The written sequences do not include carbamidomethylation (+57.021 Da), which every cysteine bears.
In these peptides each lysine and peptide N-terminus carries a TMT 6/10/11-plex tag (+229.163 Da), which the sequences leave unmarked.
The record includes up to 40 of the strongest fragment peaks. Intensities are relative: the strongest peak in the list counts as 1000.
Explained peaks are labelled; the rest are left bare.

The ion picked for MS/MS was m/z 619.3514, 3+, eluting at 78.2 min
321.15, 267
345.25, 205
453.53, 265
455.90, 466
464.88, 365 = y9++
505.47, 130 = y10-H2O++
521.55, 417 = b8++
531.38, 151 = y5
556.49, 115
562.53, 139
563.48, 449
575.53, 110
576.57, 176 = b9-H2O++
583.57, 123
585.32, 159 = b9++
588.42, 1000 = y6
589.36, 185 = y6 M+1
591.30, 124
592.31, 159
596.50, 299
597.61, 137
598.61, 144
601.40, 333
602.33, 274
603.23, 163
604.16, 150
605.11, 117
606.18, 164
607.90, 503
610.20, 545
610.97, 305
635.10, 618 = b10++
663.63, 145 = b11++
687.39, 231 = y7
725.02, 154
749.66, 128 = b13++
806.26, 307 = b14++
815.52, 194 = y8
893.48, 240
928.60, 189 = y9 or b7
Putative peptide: VENVGTVLQVGDGIAR
Confidence in the match: probable
Mods: only the fixed ones | Monoisotopic mass: 1855.0366 Da | Precursor mass error: -2.3 ppm | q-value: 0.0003 | Order not shown by the fragments: V1-V7, D12-G13, A15-R16

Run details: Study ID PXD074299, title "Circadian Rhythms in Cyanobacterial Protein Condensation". The material is from Synechococcus elongatus PCC 7942 = FACHB-805. Sample details: strain: PCC 7942; time: dawn; extract: insoluble pellet fraction. Proteins were proteolysed with trypsin. MS instrument: Orbitrap Fusion Lumos | fragmentation: CID. Fragment m/z values are accurate only to about 0.5.